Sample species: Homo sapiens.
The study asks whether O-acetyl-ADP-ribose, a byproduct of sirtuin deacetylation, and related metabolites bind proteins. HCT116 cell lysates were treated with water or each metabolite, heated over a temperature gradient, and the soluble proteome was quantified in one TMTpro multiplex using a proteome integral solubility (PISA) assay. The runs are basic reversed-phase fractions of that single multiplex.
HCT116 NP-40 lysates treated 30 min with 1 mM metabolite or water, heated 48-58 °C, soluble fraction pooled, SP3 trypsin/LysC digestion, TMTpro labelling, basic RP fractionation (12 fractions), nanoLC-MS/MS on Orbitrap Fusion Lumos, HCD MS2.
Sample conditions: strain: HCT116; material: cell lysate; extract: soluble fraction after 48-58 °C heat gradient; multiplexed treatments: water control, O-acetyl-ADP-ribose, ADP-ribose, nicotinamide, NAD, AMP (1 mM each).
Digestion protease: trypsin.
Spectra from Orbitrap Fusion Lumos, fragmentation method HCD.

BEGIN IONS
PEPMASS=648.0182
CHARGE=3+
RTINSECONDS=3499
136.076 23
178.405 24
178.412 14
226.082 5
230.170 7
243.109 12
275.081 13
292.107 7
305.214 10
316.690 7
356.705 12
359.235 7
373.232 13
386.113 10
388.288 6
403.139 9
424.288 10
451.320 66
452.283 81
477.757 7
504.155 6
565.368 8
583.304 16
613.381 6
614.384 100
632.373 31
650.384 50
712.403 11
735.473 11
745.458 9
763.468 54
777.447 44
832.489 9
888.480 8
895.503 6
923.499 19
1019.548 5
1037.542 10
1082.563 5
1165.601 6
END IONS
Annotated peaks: 451.320: y(1) +K[+304.2071]; 614.384: y(2) +Y; 777.447: y(3) +Y; 1019.548: y(5) +NQ; 452.283: b(1) +[+304.2071]-F; 650.384: b(3) +PT; 763.468: b(4) +L; 923.499: b(5) +C[+57.0215]; 1037.542: b(6) +N; 1165.601: b(7) +Q; 888.480: y(4)-NH3; 632.373: b(3)-H2O; 745.458: b(4)-H2O; 424.288: a(1); 735.473: a(4); 895.503: a(5); 243.109: internal NQ; 275.081: internal C[+57.0215]N; 403.139: internal C[+57.0215]NQ; 136.076: Y immonium; 305.214: cleaved tag
Candidate: [+304.2071]-FPTLC[+57.0215]NQYYK[+304.2071]
Estimated confidence: near certain, 99%
Chemical formula: C78[13C]14H138N16[15N]4O23S | Mass error: +0.6 ppm | Matched intensity: 76% | Source protein: Exportin-4 (XPO4, Q9C0E2) | Taxon: Homo sapiens | Observed mass: 1941.033 Da